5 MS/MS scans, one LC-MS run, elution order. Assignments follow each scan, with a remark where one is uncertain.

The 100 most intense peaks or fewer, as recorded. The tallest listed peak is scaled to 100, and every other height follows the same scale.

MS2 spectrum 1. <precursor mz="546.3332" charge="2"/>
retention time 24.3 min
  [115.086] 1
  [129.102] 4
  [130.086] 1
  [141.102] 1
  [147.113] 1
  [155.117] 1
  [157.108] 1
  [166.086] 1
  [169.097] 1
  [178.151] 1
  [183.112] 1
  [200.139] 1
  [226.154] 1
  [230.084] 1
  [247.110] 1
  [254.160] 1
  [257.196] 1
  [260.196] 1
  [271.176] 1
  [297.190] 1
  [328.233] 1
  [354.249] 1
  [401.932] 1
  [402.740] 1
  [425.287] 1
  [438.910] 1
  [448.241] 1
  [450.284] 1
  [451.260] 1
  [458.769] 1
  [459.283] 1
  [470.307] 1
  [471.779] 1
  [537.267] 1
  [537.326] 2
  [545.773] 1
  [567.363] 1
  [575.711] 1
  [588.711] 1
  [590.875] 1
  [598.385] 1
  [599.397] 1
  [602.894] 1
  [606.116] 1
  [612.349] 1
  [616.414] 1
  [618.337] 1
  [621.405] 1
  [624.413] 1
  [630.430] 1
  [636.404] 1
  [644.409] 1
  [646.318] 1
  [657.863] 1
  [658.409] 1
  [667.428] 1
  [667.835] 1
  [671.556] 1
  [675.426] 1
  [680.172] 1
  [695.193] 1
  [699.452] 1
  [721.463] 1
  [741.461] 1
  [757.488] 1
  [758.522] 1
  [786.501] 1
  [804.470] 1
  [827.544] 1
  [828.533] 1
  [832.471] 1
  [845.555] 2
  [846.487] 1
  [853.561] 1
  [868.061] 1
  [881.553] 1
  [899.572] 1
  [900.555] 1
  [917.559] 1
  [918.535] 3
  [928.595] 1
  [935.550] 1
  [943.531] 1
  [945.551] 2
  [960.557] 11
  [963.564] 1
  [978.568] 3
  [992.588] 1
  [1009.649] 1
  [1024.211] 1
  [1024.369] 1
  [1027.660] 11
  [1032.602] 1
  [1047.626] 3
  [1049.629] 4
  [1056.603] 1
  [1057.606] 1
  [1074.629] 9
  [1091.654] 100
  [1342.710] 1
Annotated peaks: 129.102 y1-H2O, 130.086 y1-NH3, 147.113 y1, 183.112 b2-CH4SO, 247.110 b2, 260.196 y2, 537.326 precursor-H2O^2, 618.337 b5, 630.430 y5, 758.522 y6, 804.470 a7, 827.544 y7-H2O, 828.533 y7-NH3, 832.471 b7, 845.555 y7, 881.553 b8-CH4SO, 917.559 a8, 928.595 y8-CH4SO, 945.551 b8, 992.588 y8, 1091.654 precursor
Proposed sequence: VM[Oxidation]SKRTILK
Assignment confidence: high
Explained intensity: 67%; Bond coverage: 7 of 8; Observed mass: 1090.652 Da

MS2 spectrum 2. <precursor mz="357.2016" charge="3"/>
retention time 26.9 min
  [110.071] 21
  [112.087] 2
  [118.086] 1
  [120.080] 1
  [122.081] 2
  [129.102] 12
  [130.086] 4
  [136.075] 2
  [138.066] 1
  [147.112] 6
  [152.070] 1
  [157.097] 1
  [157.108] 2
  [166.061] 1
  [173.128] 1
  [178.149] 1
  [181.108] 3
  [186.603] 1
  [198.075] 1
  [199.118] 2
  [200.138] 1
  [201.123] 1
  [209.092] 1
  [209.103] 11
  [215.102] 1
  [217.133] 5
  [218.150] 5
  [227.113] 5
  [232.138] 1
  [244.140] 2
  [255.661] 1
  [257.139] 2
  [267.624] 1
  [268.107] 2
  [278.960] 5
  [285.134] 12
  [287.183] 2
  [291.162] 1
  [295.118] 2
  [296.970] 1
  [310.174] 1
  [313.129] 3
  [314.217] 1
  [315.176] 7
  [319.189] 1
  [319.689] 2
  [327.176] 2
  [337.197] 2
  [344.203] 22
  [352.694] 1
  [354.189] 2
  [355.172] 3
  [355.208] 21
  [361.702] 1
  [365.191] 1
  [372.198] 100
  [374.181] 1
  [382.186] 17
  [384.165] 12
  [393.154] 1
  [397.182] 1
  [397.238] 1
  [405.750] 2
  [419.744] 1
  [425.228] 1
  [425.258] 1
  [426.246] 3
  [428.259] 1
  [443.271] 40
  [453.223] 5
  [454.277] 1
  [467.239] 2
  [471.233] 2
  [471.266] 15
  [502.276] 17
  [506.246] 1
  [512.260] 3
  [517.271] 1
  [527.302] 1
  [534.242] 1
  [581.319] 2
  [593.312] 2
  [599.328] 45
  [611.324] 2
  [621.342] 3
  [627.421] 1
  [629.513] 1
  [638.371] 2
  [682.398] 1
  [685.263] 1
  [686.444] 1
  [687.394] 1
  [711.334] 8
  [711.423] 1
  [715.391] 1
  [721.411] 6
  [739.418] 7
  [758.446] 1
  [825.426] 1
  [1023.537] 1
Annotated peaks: 110.071 Imm-H, 112.087 Imm-R-NH3, 120.080 Imm-F, 129.102 y1-H2O, 130.086 y1-NH3, 147.112 y1, 157.097 GV internal, 181.108 HA-CO internal, 186.603 b4^2, 200.138 y2-H2O, 201.123 y2-NH3, 209.103 HA internal, 218.150 y2, 227.113 b2-NH3, 244.140 b2, 257.139 FH-CO internal, 285.134 FH internal, 287.183 a3, 315.176 b3, 337.197 y3-H2O, 344.203 a4, 354.189 b4-H2O, 355.172 b4-NH3, 355.208 y3, 372.198 b4, 382.186 PFH internal, 443.271 a5, 453.223 PFHA internal, 471.266 b5, 502.276 y4, 599.328 y5, 687.394 a7, 715.391 b7
Proposed sequence: RSAGVPFHAK
Assignment confidence: very high
Explained intensity: 77%; Bond coverage: 8 of 9; Observed mass: 1068.583 Da

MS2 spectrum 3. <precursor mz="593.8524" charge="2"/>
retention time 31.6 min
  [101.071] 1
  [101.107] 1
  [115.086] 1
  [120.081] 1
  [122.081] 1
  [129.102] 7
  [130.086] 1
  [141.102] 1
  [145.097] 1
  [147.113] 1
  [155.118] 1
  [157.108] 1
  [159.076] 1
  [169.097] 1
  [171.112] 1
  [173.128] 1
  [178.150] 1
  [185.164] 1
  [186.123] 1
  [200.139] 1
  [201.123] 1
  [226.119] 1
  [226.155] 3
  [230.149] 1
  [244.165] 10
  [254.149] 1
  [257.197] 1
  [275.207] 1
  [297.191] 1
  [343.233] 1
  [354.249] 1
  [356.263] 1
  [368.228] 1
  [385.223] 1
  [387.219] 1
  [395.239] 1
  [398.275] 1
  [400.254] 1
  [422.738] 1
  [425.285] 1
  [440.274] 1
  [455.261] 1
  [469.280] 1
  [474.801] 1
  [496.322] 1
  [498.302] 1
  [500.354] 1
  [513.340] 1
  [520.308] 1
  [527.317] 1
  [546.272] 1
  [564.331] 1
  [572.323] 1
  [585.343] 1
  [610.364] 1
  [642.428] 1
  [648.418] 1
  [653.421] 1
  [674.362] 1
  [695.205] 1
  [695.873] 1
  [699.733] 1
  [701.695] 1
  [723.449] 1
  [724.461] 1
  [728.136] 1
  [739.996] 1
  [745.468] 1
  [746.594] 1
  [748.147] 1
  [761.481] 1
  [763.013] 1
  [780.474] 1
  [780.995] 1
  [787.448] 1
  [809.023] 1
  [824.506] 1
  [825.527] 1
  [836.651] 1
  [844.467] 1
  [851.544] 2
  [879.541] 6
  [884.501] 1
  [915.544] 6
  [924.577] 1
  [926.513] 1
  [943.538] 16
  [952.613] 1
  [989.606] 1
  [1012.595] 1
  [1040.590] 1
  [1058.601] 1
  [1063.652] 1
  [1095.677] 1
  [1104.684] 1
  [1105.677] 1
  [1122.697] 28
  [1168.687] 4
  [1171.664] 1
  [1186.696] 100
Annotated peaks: 101.107 Imm-K, 129.102 y1-H2O, 130.086 y1-NH3, 147.113 y1, 226.155 y2-H2O, 244.165 y2, 343.233 y3, 385.223 b6-H2O^2, 400.254 y4, 422.738 b7^2, 496.322 y5-NH3, 513.340 y5, 546.272 b4, 585.343 precursor-NH3^2, 610.364 b5-CH4SO, 674.362 b5, 723.449 b6-CH4SO, 780.474 b7-CH4SO, 787.448 b6, 844.467 b7, 879.541 b8-CH4SO, 915.544 a8, 926.513 b8-NH3, 943.538 b8, 1012.595 y9-H2O, 1040.590 b9, 1186.696 precursor
Proposed sequence: RM[Oxidation]LEKLGVPK
Assignment confidence: low
Observed mass: 1185.690 Da

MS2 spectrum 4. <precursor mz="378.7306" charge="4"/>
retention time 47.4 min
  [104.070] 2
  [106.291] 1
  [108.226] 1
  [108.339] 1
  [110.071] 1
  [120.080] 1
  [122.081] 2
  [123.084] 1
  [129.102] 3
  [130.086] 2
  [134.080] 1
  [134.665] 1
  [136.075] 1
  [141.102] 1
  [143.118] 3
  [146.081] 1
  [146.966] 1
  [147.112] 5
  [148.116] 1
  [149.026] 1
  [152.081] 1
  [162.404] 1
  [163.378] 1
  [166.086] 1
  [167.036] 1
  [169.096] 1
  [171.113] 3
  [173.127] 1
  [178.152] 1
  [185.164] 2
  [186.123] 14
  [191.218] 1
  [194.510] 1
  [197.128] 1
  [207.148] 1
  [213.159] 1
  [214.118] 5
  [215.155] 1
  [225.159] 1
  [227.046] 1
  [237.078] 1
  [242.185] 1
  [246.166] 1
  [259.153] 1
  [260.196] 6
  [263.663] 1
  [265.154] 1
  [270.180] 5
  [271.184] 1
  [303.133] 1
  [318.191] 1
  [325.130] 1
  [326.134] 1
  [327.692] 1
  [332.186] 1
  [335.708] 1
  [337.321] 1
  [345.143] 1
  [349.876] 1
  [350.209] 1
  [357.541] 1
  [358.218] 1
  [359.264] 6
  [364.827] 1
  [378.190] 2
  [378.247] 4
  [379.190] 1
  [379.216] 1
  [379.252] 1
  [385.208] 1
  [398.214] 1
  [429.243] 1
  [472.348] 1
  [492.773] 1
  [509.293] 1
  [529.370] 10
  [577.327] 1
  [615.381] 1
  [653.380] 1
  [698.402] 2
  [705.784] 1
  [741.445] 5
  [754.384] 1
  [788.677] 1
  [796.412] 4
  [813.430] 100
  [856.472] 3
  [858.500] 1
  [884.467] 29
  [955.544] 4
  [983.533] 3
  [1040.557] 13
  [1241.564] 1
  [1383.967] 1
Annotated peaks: 120.080 b2-NH3^2, 129.102 y1-H2O, 130.086 y1-NH3, 143.118 AV-CO internal, 147.112 y1, 148.116 y1 13C, 171.113 AV internal, 185.164 IV-CO internal, 213.159 IV internal, 242.185 y2-H2O, 260.196 y2, 263.663 b4^2, 270.180 VGI internal, 271.184 VGI internal 13C, 359.264 y3, 398.214 b7-H2O^2, 472.348 y4, 509.293 b4-NH3, 529.370 y5, 577.327 b11^2, 698.402 b6, 813.430 b7, 856.472 a8, 884.467 b8, 955.544 a9, 983.533 b9, 1040.557 b10
Proposed sequence: RVRNATDAVGIVLK
Assignment confidence: very high
Explained intensity: 75%; Bond coverage: 9 of 13; Observed mass: 1510.893 Da

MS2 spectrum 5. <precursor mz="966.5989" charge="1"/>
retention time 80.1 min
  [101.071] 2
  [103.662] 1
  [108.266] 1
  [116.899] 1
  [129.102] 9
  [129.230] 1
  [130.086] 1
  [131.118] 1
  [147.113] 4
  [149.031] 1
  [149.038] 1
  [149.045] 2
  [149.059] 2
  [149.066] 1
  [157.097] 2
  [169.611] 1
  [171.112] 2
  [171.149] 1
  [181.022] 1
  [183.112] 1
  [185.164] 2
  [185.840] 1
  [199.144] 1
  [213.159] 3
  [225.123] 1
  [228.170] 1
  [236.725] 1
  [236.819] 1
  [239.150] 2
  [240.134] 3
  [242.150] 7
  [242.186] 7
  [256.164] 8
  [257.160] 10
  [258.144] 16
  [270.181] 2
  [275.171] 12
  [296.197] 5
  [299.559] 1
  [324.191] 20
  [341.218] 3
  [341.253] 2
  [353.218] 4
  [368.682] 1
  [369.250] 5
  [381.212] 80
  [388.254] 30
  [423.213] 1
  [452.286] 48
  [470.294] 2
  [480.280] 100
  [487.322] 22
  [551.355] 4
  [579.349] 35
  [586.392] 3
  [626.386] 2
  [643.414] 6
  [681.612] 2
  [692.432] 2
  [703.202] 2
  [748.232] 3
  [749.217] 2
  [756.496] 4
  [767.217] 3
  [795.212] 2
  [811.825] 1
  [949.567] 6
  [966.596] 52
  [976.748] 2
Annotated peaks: 101.071 Imm-Q, 171.149 VV-CO internal, 199.144 VV internal, 228.170 VK internal, 242.150 y2-H2O, 257.160 KQ internal, 353.218 a4, 381.212 b4, 388.254 y3, 452.286 a5, 470.294 y4-NH3, 480.280 b5, 487.322 y4, 551.355 a6, 579.349 b6, 586.392 y5, 949.567 precursor-NH3, 966.596 precursor
Proposed sequence: PVPSVVKQI
Assignment confidence: high
Explained intensity: 72%; Bond coverage: 3 of 8; Observed mass: 965.592 Da

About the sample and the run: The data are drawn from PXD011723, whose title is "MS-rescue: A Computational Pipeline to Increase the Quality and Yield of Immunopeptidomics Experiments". This sample is of Homo sapiens origin. Detergent lysis, W6/32 anti-HLA class I immunoprecipitation, acid elution, reversed-phase prefractionation pooled into two fractions (odd/even), nano-UPLC-MS/MS on Orbitrap Fusion Lumos, unspecific cleavage, label-free. Sample details: strain: Jurkat; material: cells; health: T-cell acute lymphoblastic leukemia; treatment: lysis with Triton X-100; dose: 0.113% (w/v); detergent concentration: high relative to critical micelle concentration; extract: HLA class I immunoprecipitation (W6/32); fraction: pooled even fractions. The peptides were analyzed without enzymatic digestion. Spectra were acquired on Orbitrap Fusion Lumos.